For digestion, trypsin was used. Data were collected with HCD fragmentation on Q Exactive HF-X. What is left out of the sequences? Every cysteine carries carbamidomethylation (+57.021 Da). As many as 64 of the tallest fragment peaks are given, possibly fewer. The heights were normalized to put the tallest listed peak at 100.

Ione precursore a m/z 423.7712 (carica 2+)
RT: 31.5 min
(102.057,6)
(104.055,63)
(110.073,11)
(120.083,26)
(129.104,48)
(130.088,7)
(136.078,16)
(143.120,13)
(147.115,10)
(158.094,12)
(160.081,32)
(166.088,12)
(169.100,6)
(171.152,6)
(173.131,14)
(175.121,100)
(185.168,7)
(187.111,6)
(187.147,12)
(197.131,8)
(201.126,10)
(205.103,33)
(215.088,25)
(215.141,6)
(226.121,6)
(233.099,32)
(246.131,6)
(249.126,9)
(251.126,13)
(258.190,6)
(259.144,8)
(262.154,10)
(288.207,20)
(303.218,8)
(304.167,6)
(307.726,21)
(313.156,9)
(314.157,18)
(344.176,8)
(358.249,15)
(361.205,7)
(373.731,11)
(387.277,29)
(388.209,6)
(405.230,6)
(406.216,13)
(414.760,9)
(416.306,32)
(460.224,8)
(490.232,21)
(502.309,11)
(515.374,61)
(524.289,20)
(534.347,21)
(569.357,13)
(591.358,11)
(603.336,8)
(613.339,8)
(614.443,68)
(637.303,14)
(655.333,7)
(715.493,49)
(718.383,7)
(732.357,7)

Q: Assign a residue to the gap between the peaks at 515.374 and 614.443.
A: Subtraction gives 99.069, which matches the residue mass of valine (V) (99.068).

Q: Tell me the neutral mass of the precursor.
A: The m/z less the proton mass (1.00728), all multiplied by 2, is 845.528 Da.

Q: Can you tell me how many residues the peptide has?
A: 7 residues long.

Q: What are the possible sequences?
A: MTVVIKR
Posterior probability: 99%

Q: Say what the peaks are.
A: y1 at 175.121, y2 at 303.218, y3 at 416.306, y4 at 515.374, y4(2+) at 258.190, y5 at 614.443, y5(2+) at 307.726, y6 at 715.493, y6(2+) at 358.249, b2 at 233.099, y1-17 at 158.094, b2-18 at 215.088, b3-18 at 314.157, a2 at 205.103, TV-28 internal at 173.131, TV internal at 201.126, immonium M at 104.055

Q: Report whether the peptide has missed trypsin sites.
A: Cleavage did not occur after K6; the total is 1.

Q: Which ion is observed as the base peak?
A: At m/z 175.121 the ion is y1, which denotes the last residue (R), charge 1+.

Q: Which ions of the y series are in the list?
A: y1, y2, y3, y4, y5 and y6.